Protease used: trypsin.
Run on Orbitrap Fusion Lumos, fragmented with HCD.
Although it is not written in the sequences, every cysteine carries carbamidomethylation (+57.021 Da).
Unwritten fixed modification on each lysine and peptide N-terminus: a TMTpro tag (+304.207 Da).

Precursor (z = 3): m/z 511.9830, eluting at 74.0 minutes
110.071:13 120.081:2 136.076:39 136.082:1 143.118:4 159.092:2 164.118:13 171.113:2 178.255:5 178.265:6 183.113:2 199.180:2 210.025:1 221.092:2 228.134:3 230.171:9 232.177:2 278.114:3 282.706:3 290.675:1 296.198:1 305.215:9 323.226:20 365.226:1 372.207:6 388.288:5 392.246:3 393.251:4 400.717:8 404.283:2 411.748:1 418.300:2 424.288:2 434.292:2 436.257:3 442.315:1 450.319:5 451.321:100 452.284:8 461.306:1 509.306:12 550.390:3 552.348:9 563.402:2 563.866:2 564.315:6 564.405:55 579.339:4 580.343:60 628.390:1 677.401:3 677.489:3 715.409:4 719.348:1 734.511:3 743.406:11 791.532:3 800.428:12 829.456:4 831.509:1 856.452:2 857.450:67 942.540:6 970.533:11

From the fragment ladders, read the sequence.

The neutral mass is 1532.927 Da for the 3+ precursor at m/z 511.9830.

y ions, from the C-terminus, starting at water plus a proton (19.018):
y1 451.321: +432.303 = K(+304.21)
y2 564.405: +113.084 = L/I
y3 677.489: +113.084 = L/I
y4 734.511: +57.022 = G
y5 791.532: +57.021 = G
Beyond the last y ion, up to the whole peptide (MH+): 742.40 = a stretch that the mass alone does not identify

Series: b; read from: N-terminus; start: a proton (1.007):
b1 452.284: +451.277 = F with the terminal +304.21
b2 509.306: +57.022 = G
b3 580.343: +71.037 = A
b4 743.406: +163.063 = Y
b5 800.428: +57.022 = G
b6 857.450: +57.022 = G
b7 970.533: +113.083 = L/I
How far from the last b ion to MH+ minus water? 545.39 = a mass that would fit K(+304.21) + L/I

Result: FGAYGGLLK, 1532.921 Da (calculated). Caveat: nothing in these steps tells L from I.

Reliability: 99%
Fragment annotation: 451.321 (y1) | 564.405 (y2) | 282.706 (y2++) | 677.489 (y3) | 734.511 (y4) | 791.532 (y5) | 452.284 (b1) | 509.306 (b2) | 580.343 (b3) | 743.406 (b4) | 800.428 (b5) | 857.450 (b6) | 970.533 (b7) | 434.292 (y1-NH3) | 424.288 (a1) | 552.348 (a3) | 715.409 (a4) | 829.456 (a6) | 942.540 (a7) | 143.118 (int. GL-CO) | 171.113 (int. GL) | 221.092 (int. YG) | 228.134 (int. GGL) | 278.114 (int. YGG) | 120.081 (F immonium) | 136.076 (Y immonium) | 305.215 (intact tag)